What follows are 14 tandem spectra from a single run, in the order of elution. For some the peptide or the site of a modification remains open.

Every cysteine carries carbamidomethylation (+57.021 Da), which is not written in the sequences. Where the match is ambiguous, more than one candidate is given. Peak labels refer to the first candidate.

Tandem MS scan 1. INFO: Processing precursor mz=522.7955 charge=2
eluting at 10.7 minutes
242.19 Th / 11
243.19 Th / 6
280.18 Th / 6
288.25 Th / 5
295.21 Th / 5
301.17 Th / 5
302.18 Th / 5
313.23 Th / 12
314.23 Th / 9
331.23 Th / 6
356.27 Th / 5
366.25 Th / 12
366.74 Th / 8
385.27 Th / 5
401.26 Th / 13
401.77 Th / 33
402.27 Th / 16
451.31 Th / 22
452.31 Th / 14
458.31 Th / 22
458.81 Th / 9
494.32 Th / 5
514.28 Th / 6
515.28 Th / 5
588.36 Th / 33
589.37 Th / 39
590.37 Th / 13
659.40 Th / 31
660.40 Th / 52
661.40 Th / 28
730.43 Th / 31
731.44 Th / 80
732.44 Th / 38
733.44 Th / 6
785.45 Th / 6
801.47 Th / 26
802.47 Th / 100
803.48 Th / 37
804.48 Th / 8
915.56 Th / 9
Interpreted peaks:
288.25  y2
401.26  y3
661.40  y5
331.23  y5^2
732.44  y6
366.74  y6^2
803.48  y7
402.27  y7^2
494.32  y9^2
242.19  b3
313.23  b4
785.45  y7-18
295.21  b4-18
366.25  b5-18
356.27  a5
733.44  y6 iso1
804.48  y7 iso1
Proposed sequence: GPSAAM[Oxidation]LLLR
Probability: 0.95
Formula: C45H81N13O13S | Precursor mass error: -3.2 ppm | Cleavages seen: 6 of 9

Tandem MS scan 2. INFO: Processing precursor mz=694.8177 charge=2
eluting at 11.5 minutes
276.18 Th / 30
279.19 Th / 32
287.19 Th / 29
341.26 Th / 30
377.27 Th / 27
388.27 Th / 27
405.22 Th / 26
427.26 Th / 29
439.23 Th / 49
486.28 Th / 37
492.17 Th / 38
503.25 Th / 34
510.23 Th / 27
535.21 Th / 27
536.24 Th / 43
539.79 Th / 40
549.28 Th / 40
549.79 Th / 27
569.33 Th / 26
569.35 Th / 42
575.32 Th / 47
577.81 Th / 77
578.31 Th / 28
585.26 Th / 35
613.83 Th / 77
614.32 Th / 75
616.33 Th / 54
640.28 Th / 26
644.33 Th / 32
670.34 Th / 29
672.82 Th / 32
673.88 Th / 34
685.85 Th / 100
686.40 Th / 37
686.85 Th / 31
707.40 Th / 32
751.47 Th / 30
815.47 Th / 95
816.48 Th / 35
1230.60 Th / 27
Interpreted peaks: no assignments
Proposed sequence: unassigned

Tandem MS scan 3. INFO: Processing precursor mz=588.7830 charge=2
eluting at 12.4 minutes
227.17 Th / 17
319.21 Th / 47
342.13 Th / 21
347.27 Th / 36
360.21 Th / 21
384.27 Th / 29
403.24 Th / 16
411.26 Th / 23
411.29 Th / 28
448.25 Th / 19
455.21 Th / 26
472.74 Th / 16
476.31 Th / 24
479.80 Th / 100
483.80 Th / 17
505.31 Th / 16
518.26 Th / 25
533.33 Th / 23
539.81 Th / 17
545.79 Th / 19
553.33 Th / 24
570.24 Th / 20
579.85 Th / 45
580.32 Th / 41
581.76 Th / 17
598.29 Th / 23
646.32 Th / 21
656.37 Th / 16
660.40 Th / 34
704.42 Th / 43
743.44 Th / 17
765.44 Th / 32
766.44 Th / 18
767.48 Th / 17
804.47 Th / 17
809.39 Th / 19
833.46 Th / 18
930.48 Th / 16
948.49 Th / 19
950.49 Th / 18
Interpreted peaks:
347.27  y3
476.31  y4
704.42  y6
833.46  y7
948.49  y8
930.48  y8-18
455.21  b4-18
570.24  b5-18
579.85  prec-18^2
Proposed sequence: EVDEDLELSK
Probability: 0.85
Formula: C49H81N11O22 | Precursor mass error: -3.7 ppm | Cleavages seen: 5 of 9

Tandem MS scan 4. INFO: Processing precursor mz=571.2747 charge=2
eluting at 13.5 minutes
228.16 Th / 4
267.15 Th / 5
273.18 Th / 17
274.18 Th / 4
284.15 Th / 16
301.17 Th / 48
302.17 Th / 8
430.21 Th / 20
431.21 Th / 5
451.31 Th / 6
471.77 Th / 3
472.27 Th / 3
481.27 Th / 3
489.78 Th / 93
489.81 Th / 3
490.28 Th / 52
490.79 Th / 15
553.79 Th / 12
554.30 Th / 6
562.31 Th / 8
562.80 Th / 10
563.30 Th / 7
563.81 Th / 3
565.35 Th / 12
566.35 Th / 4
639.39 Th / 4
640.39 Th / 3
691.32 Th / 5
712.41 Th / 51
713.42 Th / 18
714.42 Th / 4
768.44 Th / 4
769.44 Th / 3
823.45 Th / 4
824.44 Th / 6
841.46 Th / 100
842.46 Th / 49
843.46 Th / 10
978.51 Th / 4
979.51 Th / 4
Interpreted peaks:
565.35  y4
841.46  y6
978.51  y7
489.78  y7^2
301.17  b2
823.45  y6-18
824.44  y6-17
284.15  b2-17
273.18  a2
562.31  prec-18^2
566.35  y4 iso1
842.46  y6 iso1
979.51  y7 iso1
Proposed sequence: YHLYDM[Oxidation]KR
Probability: 0.50

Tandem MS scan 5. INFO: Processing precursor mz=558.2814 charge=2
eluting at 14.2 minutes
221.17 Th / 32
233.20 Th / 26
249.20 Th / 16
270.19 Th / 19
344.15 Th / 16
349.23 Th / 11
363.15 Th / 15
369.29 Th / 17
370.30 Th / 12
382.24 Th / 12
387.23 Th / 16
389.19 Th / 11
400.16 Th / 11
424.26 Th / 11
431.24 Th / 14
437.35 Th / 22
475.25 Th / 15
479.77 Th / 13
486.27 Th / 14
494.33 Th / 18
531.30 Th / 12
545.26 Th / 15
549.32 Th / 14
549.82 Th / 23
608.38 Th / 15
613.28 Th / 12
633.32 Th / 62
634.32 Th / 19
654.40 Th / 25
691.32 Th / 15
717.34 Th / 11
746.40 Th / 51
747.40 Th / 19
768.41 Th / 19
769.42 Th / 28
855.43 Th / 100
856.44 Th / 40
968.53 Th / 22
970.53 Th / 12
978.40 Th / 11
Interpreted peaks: no assignments
Proposed sequence: not identified

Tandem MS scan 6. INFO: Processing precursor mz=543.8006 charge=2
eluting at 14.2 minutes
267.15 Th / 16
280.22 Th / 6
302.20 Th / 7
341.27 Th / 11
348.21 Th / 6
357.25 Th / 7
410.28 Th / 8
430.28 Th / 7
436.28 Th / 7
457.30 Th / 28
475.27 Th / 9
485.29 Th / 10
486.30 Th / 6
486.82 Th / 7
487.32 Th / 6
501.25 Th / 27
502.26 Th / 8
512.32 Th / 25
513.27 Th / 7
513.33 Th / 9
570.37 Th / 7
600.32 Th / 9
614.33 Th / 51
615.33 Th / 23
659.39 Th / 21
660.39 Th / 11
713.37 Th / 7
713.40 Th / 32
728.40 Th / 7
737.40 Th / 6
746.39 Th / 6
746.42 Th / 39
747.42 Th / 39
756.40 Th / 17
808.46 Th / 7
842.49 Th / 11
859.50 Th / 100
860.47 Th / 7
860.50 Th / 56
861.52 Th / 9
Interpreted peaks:
512.32  y4
659.39  y5
746.42  y6
859.50  y7
430.28  y7^2
486.82  y8^2
341.27  b3
357.25  y3-18
728.40  y6-18
842.49  y7-17
410.28  b4-18
513.27  y4 iso1
660.39  y5 iso1
860.47  y7 iso1
Proposed sequence: NILSFHEVK
Probability: 0.95
Formula: C50H79N13O14 | Precursor mass error: -0.3 ppm | Cleavages seen: 5 of 8

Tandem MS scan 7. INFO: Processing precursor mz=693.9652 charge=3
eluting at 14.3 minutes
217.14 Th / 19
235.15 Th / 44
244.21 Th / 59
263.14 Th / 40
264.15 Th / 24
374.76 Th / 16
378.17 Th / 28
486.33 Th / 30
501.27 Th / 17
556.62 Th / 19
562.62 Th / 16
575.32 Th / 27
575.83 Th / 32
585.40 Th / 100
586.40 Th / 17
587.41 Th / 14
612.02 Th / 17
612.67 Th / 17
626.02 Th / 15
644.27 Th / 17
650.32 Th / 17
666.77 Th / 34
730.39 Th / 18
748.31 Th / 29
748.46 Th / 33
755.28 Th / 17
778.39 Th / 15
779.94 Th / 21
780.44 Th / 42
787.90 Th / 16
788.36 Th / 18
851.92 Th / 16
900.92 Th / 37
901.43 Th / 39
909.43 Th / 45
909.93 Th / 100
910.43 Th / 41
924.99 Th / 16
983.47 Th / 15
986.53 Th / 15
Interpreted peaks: no assignments
Proposed sequence: no peptide assigned

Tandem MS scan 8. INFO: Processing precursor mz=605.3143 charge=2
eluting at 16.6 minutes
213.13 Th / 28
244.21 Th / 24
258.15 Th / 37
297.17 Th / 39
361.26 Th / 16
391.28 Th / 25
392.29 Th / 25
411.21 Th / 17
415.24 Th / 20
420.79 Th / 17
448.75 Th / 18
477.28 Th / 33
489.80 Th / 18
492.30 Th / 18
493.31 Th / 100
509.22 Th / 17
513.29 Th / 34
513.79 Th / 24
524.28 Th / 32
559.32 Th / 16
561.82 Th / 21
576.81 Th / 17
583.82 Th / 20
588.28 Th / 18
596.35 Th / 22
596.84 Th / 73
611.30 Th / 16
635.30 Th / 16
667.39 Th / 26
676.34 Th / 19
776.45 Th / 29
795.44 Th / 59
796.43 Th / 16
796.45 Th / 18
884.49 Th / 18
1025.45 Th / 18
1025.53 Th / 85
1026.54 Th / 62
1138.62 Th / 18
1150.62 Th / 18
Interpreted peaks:
391.28  y3
667.39  y5
795.44  y6
1025.53  y8
513.29  y8^2
1138.62  y9
415.24  b4
258.15  a3
596.35  prec-18^2
796.43  y6 iso1
1026.54  y8 iso1
Proposed sequence: AITEQEFMIK
Probability: 0.60

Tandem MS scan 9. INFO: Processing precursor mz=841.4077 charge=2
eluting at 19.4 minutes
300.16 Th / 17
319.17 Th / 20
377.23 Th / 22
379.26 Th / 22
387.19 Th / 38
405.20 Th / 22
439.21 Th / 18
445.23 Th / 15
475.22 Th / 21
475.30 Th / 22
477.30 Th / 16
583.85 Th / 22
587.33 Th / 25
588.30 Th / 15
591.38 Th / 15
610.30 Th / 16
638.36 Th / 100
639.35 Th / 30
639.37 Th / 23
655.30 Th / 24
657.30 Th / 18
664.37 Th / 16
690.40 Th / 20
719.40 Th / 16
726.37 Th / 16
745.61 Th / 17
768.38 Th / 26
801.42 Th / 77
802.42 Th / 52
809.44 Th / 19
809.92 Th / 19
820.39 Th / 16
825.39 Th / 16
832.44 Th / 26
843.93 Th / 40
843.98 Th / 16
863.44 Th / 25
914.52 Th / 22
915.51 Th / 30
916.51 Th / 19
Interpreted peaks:
475.30  y4
638.36  y5
801.42  y6
914.52  y7
405.20  b4
655.30  b6
768.38  b7
387.19  b4-18
863.44  b8-18
377.23  a4
832.44  prec-18^2
639.35  y5 iso1
802.42  y6 iso1
Proposed sequence: SSETSYLLYYVNSR
Probability: 0.80

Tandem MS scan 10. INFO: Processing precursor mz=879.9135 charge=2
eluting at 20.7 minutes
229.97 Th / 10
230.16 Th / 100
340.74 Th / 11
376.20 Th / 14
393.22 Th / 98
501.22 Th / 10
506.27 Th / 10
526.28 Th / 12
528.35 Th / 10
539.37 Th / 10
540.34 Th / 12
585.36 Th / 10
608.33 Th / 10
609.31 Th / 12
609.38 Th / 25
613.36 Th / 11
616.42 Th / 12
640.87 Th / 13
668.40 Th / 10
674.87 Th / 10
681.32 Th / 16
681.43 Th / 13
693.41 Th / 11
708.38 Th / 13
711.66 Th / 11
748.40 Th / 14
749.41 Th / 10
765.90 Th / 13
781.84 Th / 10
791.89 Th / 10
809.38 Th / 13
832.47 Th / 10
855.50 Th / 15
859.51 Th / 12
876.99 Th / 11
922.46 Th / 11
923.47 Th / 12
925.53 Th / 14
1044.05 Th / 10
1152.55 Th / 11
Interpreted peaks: no assignments
Proposed sequence: unknown

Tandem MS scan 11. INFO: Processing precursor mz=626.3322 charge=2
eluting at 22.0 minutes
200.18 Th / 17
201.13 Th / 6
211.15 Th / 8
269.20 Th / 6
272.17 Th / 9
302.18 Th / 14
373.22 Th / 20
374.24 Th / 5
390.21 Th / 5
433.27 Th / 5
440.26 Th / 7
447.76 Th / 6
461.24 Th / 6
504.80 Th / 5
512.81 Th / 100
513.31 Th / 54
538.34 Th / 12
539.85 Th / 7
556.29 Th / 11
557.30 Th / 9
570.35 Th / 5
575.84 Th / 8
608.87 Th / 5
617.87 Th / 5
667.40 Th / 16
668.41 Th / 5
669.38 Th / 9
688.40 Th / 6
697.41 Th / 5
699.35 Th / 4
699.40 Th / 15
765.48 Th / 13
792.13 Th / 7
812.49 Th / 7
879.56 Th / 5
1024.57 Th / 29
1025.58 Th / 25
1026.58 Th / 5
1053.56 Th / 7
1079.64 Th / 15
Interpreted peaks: no assignments
Proposed sequence: no reliable match

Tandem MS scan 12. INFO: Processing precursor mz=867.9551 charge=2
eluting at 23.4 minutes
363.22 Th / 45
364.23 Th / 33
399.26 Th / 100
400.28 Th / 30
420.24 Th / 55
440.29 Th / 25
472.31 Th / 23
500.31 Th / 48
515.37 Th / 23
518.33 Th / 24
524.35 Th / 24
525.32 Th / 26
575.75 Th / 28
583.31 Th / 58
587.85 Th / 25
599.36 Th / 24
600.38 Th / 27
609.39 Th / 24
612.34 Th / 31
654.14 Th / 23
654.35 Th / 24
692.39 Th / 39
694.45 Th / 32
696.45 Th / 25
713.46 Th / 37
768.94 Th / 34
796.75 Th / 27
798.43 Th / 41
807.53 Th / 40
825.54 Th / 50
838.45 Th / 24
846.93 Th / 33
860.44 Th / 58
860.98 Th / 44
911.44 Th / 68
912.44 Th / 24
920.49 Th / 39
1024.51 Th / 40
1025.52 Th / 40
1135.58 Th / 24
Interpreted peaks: no assignments
Proposed sequence: unidentified

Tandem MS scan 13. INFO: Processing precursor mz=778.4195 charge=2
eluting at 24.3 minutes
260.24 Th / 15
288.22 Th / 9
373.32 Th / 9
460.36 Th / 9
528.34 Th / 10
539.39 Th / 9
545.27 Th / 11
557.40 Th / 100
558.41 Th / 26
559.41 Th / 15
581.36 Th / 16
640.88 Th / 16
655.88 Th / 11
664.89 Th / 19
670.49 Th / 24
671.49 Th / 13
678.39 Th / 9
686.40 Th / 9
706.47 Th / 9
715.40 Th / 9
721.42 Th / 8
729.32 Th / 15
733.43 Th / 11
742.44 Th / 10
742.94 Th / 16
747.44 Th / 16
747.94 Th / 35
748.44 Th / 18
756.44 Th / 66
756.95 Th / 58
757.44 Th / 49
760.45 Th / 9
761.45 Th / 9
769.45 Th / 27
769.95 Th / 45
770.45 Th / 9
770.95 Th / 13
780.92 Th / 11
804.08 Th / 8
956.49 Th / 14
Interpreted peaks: no assignments
Proposed sequence: not identified

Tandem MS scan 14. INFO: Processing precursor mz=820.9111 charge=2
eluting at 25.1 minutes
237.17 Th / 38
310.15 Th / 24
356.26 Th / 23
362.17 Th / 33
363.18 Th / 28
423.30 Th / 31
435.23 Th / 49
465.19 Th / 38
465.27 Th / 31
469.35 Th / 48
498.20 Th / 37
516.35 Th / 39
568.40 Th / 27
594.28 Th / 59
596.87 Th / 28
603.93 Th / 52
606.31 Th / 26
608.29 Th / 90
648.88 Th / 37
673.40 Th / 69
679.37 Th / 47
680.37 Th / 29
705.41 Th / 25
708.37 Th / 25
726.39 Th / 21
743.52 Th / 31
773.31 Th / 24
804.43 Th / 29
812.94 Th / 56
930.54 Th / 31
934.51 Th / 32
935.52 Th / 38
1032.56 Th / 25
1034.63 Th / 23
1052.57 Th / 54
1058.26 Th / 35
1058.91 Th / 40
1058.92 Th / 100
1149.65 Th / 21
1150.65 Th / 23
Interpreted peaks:
310.15  y2
423.30  y3
934.51  y7
608.29  b5
804.43  b7
1032.56  b9
362.17  b3-18
237.17  a2
Proposed sequence: YTDIDVPLDWLYK
Probability: 0.70

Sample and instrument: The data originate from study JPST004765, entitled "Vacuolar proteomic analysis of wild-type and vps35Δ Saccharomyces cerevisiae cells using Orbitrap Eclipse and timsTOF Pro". Sampled organism(s): Saccharomyces cerevisiae. Label-free proteomics of vacuoles isolated from wild-type and vps35Δ (retromer-deficient) Saccharomyces cerevisiae BY4741 cells harvested at stationary phase. The aim is to identify retromer cargoes that accumulate on vacuoles when retromer fails and that promote vacuolar membrane curvature linked to lipid droplet degradation. Sample details: strain: BY4741; material: isolated vacuoles; genotype: vps35 deletion; time: stationary phase. Digest: trypsin. Expect fragment mass errors of up to 0.5 m/z.